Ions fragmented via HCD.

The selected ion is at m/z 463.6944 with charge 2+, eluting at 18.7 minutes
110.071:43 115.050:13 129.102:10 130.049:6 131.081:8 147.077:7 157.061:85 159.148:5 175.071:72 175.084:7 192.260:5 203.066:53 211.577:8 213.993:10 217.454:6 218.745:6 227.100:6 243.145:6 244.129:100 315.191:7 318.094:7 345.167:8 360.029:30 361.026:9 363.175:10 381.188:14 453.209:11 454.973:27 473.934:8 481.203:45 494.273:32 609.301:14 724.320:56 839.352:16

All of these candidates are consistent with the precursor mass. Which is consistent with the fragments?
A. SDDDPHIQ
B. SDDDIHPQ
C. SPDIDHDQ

The answer is B. Matched b and y ions: 7 for A, 9 for B and 2 for C.

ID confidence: 99%
Identified fragments:
y1+: 147.08
y2+: 244.13
y3+: 381.19
y4+: 494.27
y5+: 609.30
y6+: 724.32
y7+: 839.35
b2+: 203.07
b3+: 318.09
y1-NH3+: 130.05
y2-NH3+: 227.10
y3-H2O+: 363.18
a2+: 175.07
int. DDIH: 481.20
immonium H: 110.07